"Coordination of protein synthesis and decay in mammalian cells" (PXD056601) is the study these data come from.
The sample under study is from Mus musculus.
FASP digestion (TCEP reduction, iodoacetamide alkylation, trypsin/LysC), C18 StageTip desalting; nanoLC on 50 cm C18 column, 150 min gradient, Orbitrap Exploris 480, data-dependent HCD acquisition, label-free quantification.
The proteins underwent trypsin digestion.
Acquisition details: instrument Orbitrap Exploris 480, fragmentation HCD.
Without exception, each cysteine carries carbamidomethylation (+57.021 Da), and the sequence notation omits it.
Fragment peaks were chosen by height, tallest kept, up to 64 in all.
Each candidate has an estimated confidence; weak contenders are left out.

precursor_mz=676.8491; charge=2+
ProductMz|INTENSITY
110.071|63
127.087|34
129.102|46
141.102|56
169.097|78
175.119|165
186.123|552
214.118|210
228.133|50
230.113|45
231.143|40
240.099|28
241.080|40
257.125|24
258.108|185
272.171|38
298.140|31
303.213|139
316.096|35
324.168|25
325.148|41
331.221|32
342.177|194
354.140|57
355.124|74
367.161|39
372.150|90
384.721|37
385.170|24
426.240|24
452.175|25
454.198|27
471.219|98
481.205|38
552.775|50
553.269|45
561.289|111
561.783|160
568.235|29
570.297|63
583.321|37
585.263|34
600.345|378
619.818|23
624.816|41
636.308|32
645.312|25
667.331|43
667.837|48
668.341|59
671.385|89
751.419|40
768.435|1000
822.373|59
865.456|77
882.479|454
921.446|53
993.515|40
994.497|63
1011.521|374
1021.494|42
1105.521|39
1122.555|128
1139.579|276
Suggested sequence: NVQENPAPAEKR (prob. 0.99)
Molecular formula: C56H93N19O20 | Monoisotopic mass: 1351.6844 Da | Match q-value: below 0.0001 | Protein match: Zinc phosphodiesterase ELAC protein 2 (Elac2, Q80Y81) | Organism: Mus musculus | Residues the ladder does not order: N1-V2, P8-A9
Annotation: 141.102 [internal PA-CO], 169.097 [internal PA], 175.119 [y1+], 186.123 [a2+], 214.118 [b2+], 228.133 [internal VQ], 230.113 [internal QE-CO], 240.099 [internal QE-H2O], 258.108 [internal QE], 298.140 [internal PAE], 303.213 [y2+], 324.168 [b3-H2O+], 325.148 [b3-NH3+], 342.177 [b3+], 354.140 [internal QEN-H2O], 372.150 [internal QEN], 384.721 [y7++], 454.198 [b4-NH3+], 471.219 [b4+], 561.289 [y10-H2O++], 561.783 [y10-NH3++], 568.235 [b5-NH3+], 570.297 [y10++], 583.321 [y5-NH3+], 585.263 [b5+], 600.345 [y5+], 667.837 [prec-H2O++], 668.341 [prec-NH3++], 671.385 [y6+], 768.435 [y7+], 865.456 [y8-NH3+], 882.479 [y8+], 921.446 [b9+], 993.515 [y9-H2O+], 994.497 [y9-NH3+], 1011.521 [y9+], 1122.555 [y10-NH3+], 1139.579 [y10+]